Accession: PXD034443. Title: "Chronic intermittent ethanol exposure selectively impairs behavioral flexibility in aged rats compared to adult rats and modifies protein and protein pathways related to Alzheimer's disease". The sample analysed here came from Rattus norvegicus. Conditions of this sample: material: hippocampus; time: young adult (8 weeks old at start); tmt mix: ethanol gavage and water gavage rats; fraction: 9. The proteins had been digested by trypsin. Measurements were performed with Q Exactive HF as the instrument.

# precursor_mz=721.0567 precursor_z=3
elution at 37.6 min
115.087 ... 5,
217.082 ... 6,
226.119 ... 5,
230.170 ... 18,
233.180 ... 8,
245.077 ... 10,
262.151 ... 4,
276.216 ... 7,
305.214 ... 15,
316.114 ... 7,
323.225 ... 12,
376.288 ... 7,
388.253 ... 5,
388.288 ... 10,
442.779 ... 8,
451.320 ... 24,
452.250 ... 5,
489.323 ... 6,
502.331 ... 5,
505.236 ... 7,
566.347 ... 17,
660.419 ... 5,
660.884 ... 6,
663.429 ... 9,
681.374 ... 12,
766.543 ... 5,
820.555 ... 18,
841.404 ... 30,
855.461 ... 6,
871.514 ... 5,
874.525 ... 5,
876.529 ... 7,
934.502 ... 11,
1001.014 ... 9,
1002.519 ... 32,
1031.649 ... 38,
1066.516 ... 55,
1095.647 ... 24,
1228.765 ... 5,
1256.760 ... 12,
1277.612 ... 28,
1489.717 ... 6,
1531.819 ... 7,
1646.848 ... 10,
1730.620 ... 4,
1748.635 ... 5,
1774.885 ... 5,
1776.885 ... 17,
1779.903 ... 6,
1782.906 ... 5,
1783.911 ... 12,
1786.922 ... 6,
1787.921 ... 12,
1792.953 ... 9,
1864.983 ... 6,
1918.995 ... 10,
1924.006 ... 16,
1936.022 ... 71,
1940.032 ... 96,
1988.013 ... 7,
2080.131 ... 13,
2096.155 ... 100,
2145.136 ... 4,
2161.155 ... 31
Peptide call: [TMTpro]-M[Oxidation]K[TMTpro]PNPQC[Carbamidomethyl]DDK[TMTpro]
ID confidence: near certain, 99%
Modifications: a TMTpro tag on the N-terminus, oxidation on M1, a TMTpro tag on K2, carbamidomethylation on C7 and a TMTpro tag on K10
Calculated monoisotopic mass: 2160.1489 Da
Matched intensity: 36%
Peaks accounted for: y1 = 451.320, y2 = 566.347, y3 = 681.374, y4 = 841.404, y6 = 1066.516, y8 = 1277.612, y9++ = 855.461, b1 = 452.250, b2++ = 442.779, b4 = 1095.647, b6++ = 660.884, b2-CH4SO = 820.555, b4-CH4SO = 1031.649, b6-CH4SO = 1256.760, b8-CH4SO = 1531.819, b9-CH4SO = 1646.848, prec = 2161.155, tag ion = 305.214